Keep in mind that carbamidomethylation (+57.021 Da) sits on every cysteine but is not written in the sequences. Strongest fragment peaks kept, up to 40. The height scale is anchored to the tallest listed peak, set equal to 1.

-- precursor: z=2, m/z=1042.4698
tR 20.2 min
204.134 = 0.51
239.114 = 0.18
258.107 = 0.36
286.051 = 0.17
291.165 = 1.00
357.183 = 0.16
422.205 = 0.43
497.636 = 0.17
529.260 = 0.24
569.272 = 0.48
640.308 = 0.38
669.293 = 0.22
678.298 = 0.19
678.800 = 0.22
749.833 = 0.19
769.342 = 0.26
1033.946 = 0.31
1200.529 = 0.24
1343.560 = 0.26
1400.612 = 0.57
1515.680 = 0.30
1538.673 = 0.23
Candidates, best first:
#1 SSTVATHGSQENSSAAFMSGK	90%
Mods: none | Molecular formula: C84H134N26O34S | Precursor mass error: -1.2 ppm | Explained intensity: 82% | Backbone bonds with an ion: 7 of 20 | Order not fixed by the main ion series: S1-T6, G8-A15, G20-K21
Fragment annotation:
- 204.134: y2
- 239.114: internal-TH
- 258.107: b3-H2O
- 291.165: y3
- 357.183: b4-H2O
- 422.205: y4
- 529.260: b6-H2O
- 569.272: y5
- 640.308: y6
- 678.298: b14-H2O 2+
- 678.800: b14-H2O 2+ isotope
- 749.833: b16-NH3 2+
- 769.342: y15 2+
- 1033.946: precursor-NH3 2+
- 1400.612: y14
- 1515.680: b16

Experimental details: For digestion, trypsin was used. Fragment ions were generated by HCD.